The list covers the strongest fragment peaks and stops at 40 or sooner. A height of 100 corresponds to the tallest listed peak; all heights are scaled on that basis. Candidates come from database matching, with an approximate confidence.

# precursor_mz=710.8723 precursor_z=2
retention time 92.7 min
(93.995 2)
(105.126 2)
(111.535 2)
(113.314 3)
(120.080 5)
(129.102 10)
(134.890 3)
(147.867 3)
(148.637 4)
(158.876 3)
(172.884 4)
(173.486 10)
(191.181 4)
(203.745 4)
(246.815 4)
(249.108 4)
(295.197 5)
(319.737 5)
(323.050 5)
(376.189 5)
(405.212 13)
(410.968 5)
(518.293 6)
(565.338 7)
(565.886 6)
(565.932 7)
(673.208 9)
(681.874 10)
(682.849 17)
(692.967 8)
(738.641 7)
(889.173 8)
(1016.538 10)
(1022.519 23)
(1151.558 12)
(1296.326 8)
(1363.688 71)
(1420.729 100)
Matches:
  GVLEEFDLIRTE - 99%
Mods: none | Chemical formula: C63H101N15O22 | Error: +3.9 ppm | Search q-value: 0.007 | Protein match: Breast cancer type 2 susceptibility protein (BRCA2, P51587) | Residues: 2078-2089 | Protein's organism: Homo sapiens
Assigned peaks: 120.080 Imm-F; 129.102 a(2); 249.108 y(2); 376.189 FDL internal; 405.212 y(3); 518.293 y(4); 1016.538 b(9); 1022.519 y(8); 1151.558 y(9); 1363.688 y(11); 1420.729 prec

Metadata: The origin of the sample is Homo sapiens. Conditions of this sample: run type: fraction series; strain: SK-N-MC expressing HLA-A*02:01; material: cells; health: Ewing sarcoma; treatment: untreated; extract: HLA class I peptides (bb7.2 immunoprecipitation); fraction: 6. Digestion: none; peptides measured without protease treatment. The measurements were made on Orbitrap Fusion.